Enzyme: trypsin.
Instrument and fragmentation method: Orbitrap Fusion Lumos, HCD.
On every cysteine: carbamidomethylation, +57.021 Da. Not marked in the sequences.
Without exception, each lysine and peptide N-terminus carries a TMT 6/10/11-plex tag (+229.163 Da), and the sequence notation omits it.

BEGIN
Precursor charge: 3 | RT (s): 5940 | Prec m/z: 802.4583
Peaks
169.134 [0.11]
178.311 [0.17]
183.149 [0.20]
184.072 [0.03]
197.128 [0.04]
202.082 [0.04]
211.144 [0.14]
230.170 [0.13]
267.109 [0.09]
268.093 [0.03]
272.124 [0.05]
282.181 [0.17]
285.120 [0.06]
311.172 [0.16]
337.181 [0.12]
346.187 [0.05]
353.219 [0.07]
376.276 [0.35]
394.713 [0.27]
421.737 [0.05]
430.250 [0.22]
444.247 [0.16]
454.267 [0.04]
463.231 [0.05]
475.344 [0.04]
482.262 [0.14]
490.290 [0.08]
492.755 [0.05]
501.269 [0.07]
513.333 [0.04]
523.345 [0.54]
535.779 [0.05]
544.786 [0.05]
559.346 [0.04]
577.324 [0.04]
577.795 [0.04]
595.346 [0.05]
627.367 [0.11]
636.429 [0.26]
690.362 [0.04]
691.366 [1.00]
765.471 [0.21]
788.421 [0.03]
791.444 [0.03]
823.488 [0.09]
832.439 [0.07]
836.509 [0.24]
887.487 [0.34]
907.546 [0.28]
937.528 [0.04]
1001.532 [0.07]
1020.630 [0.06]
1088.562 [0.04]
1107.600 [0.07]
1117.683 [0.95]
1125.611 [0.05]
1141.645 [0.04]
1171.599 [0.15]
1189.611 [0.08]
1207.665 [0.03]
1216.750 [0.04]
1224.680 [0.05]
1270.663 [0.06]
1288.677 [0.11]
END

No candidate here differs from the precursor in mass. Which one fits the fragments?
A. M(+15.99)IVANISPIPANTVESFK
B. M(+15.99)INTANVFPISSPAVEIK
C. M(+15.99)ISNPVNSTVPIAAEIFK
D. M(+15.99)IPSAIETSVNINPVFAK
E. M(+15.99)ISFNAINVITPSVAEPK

Answer: C

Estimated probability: 0.99
Fragment matches:
ion	m/z
y1	376.276
y2	523.345
y3	636.429
y4	765.471
y5	836.509
y6	907.546
y7	1020.630
y8	1117.683
y8²⁺	559.346
y9	1216.750
b2	490.290
b3	577.324
b4	691.366
b5	788.421
b6	887.487
b7	1001.532
b8	1088.562
b9	1189.611
b10	1288.677
b4-CH4SO	627.367
b6-CH4SO	823.488
b7-CH4SO	937.528
b9-CH4SO	1125.611
b9-H2O	1171.599
b10-CH4SO	1224.680
b10-H2O	1270.663
internal-PV-CO	169.134
internal-PI-CO	183.149
internal-SN-H2O	184.072
internal-PV	197.128
internal-SN	202.082
internal-PI	211.144
internal-AAE	272.124
internal-PIA	282.181
internal-NPV	311.172
internal-PIAA	353.219
internal-PIAAE	482.262
internal-PIAAEI	595.346
cleaved tag	230.170